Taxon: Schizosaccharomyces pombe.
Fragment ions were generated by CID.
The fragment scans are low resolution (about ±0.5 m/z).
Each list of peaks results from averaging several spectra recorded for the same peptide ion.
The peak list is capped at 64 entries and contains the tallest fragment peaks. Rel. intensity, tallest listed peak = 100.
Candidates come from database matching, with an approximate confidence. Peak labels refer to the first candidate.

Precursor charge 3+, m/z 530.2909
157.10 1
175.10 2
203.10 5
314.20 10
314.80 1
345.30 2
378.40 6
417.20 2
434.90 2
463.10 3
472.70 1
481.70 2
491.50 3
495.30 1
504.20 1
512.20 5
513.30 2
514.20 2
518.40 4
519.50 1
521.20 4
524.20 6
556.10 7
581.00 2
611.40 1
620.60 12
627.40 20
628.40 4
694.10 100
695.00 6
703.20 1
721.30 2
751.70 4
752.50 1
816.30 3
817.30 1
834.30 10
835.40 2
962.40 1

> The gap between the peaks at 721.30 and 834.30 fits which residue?
That is a gap of 113.00, so it matches leucine or isoleucine (L/I) (residue mass 113.08).

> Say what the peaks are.
417.20 = y3; 627.40 = y5; 314.20 = y5²⁺; 378.40 = y6²⁺; 434.90 = y7²⁺; 491.50 = y8²⁺; 556.10 = y9²⁺; 620.60 = y10²⁺; 694.10 = y11²⁺; 463.10 = y11³⁺; 751.70 = y12²⁺; 203.10 = b2; 721.30 = b6; 834.30 = b7; 816.30 = b7-H2O; 521.20 = b9-H2O²⁺; 628.40 = y5 13C; 817.30 = b7-H2O 13C; 835.40 = b7 13C

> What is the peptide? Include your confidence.
#1 SDFEELIKPLLER	0.99

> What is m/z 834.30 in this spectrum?
The annotation at m/z 834.30 is b7, which stands for the first 7 residues (SDFEELI), charge 1+.